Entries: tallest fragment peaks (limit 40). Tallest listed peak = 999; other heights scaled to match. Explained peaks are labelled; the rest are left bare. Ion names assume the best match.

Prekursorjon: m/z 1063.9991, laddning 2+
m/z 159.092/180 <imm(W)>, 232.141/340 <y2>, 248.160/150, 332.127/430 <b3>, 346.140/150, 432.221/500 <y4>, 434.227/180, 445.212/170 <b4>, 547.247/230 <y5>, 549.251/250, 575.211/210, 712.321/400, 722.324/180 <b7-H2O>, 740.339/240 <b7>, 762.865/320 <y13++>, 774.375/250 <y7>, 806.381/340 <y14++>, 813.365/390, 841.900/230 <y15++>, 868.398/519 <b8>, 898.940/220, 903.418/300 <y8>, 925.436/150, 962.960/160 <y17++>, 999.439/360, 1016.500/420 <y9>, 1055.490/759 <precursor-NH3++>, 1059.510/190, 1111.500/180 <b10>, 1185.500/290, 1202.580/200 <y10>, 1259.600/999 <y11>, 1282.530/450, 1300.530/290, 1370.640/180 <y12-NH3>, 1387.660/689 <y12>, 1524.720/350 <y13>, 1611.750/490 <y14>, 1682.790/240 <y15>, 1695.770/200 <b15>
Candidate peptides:
- MAELASHQGWLENIDAEGR (0.99)
PTMs: none; Molecular formula: C90H139N27O31S; Calculated mass: 2125.9851 Da; Share of listed intensity explained: 71%; Bond coverage: 14 of 18; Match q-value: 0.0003; Precursor neutral mass: 2125.984 Da; Specificity: one end was not made by the enzyme; Stretches of unproven order: M1-A2, N13-I14, A16-E17, G18-R19

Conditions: Source organism: Mus musculus. Conditions of this sample: material: brain. The peptides come from proteins digested with trypsin. Data acquired on Q Exactive.